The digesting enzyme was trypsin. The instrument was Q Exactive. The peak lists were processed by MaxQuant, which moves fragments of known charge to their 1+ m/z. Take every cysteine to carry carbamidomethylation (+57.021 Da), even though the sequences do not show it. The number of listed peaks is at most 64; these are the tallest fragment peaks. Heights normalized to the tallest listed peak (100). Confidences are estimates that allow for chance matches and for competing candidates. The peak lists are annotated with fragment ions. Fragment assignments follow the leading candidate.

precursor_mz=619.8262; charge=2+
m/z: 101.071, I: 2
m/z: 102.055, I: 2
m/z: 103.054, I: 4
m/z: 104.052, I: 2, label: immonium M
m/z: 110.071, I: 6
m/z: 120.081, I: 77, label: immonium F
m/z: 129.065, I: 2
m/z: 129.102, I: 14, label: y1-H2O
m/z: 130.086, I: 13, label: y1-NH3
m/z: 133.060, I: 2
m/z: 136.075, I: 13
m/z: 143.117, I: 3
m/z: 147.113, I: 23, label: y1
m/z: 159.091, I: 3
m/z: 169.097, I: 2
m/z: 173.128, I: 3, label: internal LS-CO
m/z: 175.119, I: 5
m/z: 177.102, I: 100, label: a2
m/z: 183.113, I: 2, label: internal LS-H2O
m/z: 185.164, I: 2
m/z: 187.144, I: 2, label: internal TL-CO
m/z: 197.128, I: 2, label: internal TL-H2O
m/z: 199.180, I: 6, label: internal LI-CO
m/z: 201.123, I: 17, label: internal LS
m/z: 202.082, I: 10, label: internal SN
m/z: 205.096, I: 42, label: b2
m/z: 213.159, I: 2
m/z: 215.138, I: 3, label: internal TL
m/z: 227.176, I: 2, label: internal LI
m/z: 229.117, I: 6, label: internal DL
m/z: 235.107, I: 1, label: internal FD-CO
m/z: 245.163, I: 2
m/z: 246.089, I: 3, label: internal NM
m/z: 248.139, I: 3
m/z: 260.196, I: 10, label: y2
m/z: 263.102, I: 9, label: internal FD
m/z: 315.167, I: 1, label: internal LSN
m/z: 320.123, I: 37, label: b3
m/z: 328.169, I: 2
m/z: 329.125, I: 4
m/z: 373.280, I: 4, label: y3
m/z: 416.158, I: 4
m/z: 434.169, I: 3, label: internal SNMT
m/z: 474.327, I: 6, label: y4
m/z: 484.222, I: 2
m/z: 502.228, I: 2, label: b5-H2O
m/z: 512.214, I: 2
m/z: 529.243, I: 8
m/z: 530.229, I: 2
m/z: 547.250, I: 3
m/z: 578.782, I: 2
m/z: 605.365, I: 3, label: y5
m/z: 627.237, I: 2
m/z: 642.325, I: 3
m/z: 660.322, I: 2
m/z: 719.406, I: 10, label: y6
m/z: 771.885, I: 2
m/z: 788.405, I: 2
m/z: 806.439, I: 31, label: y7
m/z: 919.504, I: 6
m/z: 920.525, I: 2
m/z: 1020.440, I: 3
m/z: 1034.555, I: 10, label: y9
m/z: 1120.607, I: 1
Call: GFDLSNMTLIK
Conf.: confident, 99%
Not ruled out: none close
Modifications: none; Intensity explained: 81%; Backbone bonds with an ion: 9 of 10; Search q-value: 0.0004; Measured neutral mass: 1237.638 Da